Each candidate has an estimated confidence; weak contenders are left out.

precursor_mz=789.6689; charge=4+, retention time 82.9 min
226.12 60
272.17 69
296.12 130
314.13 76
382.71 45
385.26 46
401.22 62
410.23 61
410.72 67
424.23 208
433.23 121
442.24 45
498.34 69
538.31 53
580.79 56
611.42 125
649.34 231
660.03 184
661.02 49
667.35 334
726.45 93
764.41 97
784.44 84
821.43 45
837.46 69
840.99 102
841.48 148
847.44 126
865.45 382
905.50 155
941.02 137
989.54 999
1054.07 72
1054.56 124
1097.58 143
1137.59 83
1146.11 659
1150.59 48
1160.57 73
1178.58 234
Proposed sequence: EGVRPQPTPSEPAELQRPMTLDDLLIPR
Reliability: 99%
Modifications: none
Chemical formula: C137H227N39O44S
Monoisotopic mass: 3154.6445 Da
Error: +0.6 ppm
Share of listed intensity explained: 91%
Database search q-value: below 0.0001
From protein: 5-bromo-4-chloroindolyl phosphate hydrolysis protein (Pden_0535, A1AZF3)
Species: Paracoccus denitrificans
Precursor neutral mass: 3154.646 Da
Matched peaks: y2 = 272.17, y3 = 385.26, y4 = 498.34, y5 = 611.42, y6 = 726.45, y7 = 841.48, y13++ = 784.44, y15++ = 905.50, y16++ = 941.02, y17++ = 989.54, y17+++ = 660.03, y18++ = 1054.07, y19++ = 1097.58, y20++ = 1146.11, b4 = 442.24, b6 = 667.35, b7 = 764.41, b7++ = 382.71, b8 = 865.45, b8++ = 433.23, b11 = 1178.58, y20-NH3++ = 1137.59, b4-H2O = 424.23, b6-H2O = 649.34, b8-H2O = 847.44, b11-H2O = 1160.57, b11-H2O++ = 580.79, a8 = 837.46, a11 = 1150.59, internal-PQ = 226.12, internal-PSE-H2O = 296.12, internal-PSE = 314.13

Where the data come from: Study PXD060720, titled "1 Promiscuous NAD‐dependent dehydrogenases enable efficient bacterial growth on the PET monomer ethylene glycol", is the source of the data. The biological material was derived from Paracoccus denitrificans SD1. Sample details: material: cells. Cleavage enzyme: trypsin. The instrument in this experiment was Orbitrap Exploris 480; ions were fragmented by HCD.